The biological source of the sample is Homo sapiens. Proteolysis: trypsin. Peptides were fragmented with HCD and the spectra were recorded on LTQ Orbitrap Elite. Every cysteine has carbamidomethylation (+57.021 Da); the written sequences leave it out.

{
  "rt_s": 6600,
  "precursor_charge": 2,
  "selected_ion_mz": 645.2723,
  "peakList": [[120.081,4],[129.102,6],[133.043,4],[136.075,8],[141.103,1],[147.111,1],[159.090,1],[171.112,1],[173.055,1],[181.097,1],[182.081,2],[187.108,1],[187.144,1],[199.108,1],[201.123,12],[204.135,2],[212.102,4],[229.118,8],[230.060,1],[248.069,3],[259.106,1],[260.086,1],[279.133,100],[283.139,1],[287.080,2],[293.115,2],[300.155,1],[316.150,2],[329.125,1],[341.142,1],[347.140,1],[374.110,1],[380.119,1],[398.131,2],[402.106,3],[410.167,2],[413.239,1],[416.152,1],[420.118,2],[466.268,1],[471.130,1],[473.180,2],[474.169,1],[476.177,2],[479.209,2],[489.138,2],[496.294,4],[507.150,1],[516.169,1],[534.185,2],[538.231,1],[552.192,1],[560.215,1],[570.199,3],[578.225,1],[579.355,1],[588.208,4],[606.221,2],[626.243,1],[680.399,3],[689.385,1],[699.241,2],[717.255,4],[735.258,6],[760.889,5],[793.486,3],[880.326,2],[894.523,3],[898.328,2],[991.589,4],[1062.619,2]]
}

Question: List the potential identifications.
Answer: DGSCSVEYIPY
Chance of being right: 99%

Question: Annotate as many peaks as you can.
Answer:
ion	m/z
imm(C(cam))	133.043
imm(Y)	136.075
b2	173.055
y1	182.081
internal-SV	187.108
internal-VE-CO	201.123
internal-VE	229.118
internal-SC-H2O	230.060
internal-SC	248.069
b3	260.086
y2	279.133
internal-EY	293.115
internal-SVE	316.150
internal-CSV-H2O	329.125
internal-CSV	347.140
b4-H2O	402.106
b4	420.118
internal-CSVE	476.177
internal-SVEY	479.209
b5-H2O	489.138
b5	507.150
a6	578.225
b6-H2O	588.208
b6	606.221
b7-H2O	717.255
b7	735.258
b8	898.328

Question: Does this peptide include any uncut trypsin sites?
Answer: Count: 0.

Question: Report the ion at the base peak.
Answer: For m/z 279.133, the assignment is y2: the last 2 residues (PY), charge 1+.

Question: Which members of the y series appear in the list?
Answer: y1 and y2.